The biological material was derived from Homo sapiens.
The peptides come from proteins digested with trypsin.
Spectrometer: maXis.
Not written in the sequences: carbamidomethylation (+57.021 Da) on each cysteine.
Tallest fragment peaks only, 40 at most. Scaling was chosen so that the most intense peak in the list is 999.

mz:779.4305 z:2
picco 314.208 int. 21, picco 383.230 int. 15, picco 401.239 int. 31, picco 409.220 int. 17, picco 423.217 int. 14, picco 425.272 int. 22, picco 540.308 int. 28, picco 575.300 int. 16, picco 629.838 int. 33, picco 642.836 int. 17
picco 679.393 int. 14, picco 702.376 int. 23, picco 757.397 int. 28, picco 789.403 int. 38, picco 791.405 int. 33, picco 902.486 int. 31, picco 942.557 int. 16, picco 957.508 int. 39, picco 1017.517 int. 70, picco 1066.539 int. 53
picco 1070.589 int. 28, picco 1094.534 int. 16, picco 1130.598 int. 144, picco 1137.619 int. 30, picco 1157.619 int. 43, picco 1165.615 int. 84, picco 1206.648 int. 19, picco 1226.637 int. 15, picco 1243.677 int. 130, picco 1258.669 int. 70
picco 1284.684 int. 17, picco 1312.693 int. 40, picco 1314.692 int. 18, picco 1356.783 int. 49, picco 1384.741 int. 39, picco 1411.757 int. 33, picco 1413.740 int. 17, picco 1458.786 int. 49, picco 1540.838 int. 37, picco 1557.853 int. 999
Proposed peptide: VSITSITVENVFVK + a sodium ion in place of a proton (+21.982 Da) (site open) (confidence 0.90)
Species: Homo sapiens | Precursor neutral mass: 1556.846 Da
Fragment ions:
precursor	1557.853
b11	1165.615
y11	1258.669
b10	1066.539
y13	1458.786
y10	1157.619
b12	1312.693
y8	957.508
y11++	629.838
b13	1411.757
b4	401.239
a11	1137.619
y9	1070.589
y6	757.397
int(ITV)	314.208
a12	1284.684
b4-H2O	383.230